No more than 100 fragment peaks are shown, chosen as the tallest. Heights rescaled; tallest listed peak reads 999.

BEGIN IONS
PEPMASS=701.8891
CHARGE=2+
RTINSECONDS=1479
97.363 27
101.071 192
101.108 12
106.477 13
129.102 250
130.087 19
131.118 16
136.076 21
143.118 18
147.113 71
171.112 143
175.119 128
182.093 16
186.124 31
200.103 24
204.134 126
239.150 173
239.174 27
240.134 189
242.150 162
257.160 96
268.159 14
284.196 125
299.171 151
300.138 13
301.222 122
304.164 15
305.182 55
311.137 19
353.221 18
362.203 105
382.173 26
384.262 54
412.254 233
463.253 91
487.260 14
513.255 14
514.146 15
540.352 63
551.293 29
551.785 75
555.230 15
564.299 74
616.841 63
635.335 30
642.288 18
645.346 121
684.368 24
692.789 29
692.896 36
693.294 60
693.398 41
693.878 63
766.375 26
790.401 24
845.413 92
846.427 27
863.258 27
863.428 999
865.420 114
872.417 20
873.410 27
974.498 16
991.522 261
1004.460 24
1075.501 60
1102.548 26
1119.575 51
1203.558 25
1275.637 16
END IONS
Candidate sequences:
* IGLQKPMATTGTGK | confident
Modified residues: none
Intensity explained: 72%
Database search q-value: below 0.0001
Protein match: Transcriptional regulator, IclR family (Pden_4923, A1BBT9)
Residues: 136-149
Species: Paracoccus denitrificans
Observed mass: 1401.764 Da
Order not fixed by the main ion series: none
Peak labels:
ion	m/z
imm Q	101.071
imm K	101.108
y1-H2O	129.102
y1-NH3	130.087
a2	143.118
y1	147.113
b2	171.112
y2-H2O	186.124
y2	204.134
internal LQ	242.150
internal QK	257.160
b3	284.196
internal GLQ	299.171
internal PMA	300.138
y3	305.182
y4	362.203
a4	384.262
b4	412.254
y5	463.253
y10-H2O++	487.260
b5	540.352
y11-H2O++	551.293
y11-NH3++	551.785
y6	564.299
y12++	616.841
y7	635.335
y13++	645.346
y8	766.375
y9-H2O	845.413
y9	863.428
y10-NH3	974.498
y10	991.522
y11-NH3	1102.548
y11	1119.575

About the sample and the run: The sample was obtained from Paracoccus denitrificans SD1. Sample details: material: cells. Digestion protease: trypsin. Fragment spectra were generated by HCD and measured on Orbitrap Exploris 480.